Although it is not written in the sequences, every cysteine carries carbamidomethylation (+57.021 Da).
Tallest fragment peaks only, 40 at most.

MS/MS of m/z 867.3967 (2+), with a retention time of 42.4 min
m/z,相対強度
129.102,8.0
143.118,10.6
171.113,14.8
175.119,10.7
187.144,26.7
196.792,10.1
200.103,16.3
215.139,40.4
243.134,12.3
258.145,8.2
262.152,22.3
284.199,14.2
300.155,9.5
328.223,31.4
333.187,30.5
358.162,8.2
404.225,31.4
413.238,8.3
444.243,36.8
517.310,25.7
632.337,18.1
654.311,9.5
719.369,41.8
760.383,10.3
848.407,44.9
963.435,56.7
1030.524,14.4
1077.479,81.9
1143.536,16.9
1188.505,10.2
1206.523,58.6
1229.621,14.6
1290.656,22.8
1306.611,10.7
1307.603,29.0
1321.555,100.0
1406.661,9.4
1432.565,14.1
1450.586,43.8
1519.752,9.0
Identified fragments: 143.118 = a2, 171.113 = b2, 175.119 = y1, 243.134 = internal-LE, 262.152 = y2, 284.199 = b3, 300.155 = internal-GLE, 333.187 = y3, 358.162 = internal-LED, 404.225 = y4, 413.238 = b4, 517.310 = y5, 632.337 = y6, 719.369 = y7, 848.407 = y8, 963.435 = y9, 1077.479 = y10, 1188.505 = y11-H2O, 1206.523 = y11, 1321.555 = y12, 1432.565 = y13-H2O, 1450.586 = y13
Candidate: LGLEDENDESDLAASR
Conf.: 0.99
Other candidates: none
Monoisotopic mass: 1732.7752 Da; Precursor error: +2.1 ppm; Bond coverage: 14 of 15; From protein: DUF7779 domain-containing protein (SMACR_12808, A0A8S8ZJ90); Neutral mass: 1732.779 Da
Probably co-isolated: TILVYGHYDVQPAEK/2 at m/z 866.95, with 215.139 = b2, 328.223 = b3, 444.243 = y4, 1143.536 = y10, 1306.611 = y11

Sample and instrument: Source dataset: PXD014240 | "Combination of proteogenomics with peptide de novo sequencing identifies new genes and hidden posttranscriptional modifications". Material from Sordaria macrospora was analysed. Sample conditions: strain: R19027 (wild type); genotype: wild type; genome: PRJNA391581; material: mycelium; time: 7 days; medium: BMM liquid medium; method: trypsin digestion, pH 8. Digest: trypsin.